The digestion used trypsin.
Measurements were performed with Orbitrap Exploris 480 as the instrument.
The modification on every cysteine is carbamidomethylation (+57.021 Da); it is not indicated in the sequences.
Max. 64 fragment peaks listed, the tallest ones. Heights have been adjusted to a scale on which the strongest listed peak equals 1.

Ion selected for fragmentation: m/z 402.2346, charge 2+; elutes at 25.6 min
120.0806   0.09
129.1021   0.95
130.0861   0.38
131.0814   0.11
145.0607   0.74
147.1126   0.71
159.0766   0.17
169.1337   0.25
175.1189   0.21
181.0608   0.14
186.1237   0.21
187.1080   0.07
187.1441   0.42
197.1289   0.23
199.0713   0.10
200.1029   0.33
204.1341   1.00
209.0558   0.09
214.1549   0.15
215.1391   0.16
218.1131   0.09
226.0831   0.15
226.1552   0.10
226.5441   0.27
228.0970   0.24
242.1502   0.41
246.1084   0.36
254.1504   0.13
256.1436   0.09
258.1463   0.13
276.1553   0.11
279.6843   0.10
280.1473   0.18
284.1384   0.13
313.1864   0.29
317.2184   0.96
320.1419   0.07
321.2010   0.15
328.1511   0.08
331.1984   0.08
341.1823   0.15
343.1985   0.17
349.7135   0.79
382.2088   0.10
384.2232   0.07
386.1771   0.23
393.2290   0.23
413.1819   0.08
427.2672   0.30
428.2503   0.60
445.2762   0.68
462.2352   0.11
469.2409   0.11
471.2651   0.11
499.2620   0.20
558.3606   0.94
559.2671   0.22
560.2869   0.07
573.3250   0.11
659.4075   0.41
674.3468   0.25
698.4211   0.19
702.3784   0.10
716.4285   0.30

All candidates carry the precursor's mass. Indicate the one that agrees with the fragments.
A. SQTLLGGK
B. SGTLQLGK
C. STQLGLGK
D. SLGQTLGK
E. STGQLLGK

B = SGTLQLGK. b and y ions matched: 3 for A, 10 for B, 4 for C, 5 for D and 7 for E.

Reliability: 99%
Ions assigned: y(1) +K = 147.1126, y(2) +G = 204.1341, y(3) +L = 317.2184, y(4) +Q = 445.2762, y(5) +L = 558.3606, y(5)++ = 279.6843, y(6) +T = 659.4075, y(7) +G = 716.4285, b(2) +SG = 145.0607, b(3) +T = 246.1084, y(1)-H2O = 129.1021, y(1)-NH3 = 130.0861, y(2)-H2O = 186.1237, y(2)-NH3 = 187.1080, y(4)-H2O = 427.2672, y(4)-NH3 = 428.2503, y(6)-H2O++ = 321.2010, y(7)-H2O = 698.4211, y(7)-H2O++ = 349.7135, b(3)-H2O = 228.0970, b(4)-H2O = 341.1823, b(5)-H2O = 469.2409, a(3) = 218.1131, parent-H2O++ = 393.2290, internal GT-CO = 131.0814, internal GT = 159.0766, internal TL-CO = 187.1441, internal TL-H2O = 197.1289, internal LQ-CO = 214.1549, internal TL = 215.1391, internal LQ = 242.1502, internal TLQ = 343.1985